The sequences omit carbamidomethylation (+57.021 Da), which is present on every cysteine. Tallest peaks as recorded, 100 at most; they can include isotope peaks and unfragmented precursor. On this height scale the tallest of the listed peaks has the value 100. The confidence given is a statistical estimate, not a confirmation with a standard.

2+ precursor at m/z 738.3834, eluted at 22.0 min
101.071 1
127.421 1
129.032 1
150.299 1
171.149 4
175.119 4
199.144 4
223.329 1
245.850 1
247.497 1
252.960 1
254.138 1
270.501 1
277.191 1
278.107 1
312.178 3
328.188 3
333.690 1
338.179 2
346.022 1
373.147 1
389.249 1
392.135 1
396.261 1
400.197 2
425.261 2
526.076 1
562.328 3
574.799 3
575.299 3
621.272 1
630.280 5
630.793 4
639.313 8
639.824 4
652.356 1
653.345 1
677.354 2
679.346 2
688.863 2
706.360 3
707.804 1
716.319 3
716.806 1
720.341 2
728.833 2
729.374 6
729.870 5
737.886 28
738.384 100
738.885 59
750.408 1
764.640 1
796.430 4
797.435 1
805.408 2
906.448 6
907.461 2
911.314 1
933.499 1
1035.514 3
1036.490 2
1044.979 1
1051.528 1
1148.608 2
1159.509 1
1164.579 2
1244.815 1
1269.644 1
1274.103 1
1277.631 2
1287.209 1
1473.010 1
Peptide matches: {"VVELETQDHIHR": "very high, 99%"}
Molecular formula: C63H102N20O21
Monoisotopic mass: 1474.7528 Da
Precursor mass error: -0.4 ppm
Bonds covered: 11 of 11
Explained peaks: 101.07 = imm Q | 171.15 = a2 | 175.12 = y1 | 199.14 = b2 | 312.18 = y2 | 328.19 = b3 | 425.26 = y3 | 562.33 = y4 | 574.80 = y9++ | 575.30 = y9++ 13C | 630.79 = y10-NH3++ | 639.31 = y10++ | 653.35 = b6-H2O | 677.35 = y5 | 688.86 = y11++ | 729.37 = prec-H2O++ | 729.87 = prec-H2O++ 13C | 738.38 = prec++ | 738.89 = prec++ 13C | 805.41 = y6 | 906.45 = y7 | 1035.51 = y8 | 1051.53 = b9 | 1164.58 = b10 | 1277.63 = y10

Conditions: Recorded for this sample: run type: standard. For these spectra the fragmentation method was HCD. Material: synthetic peptides.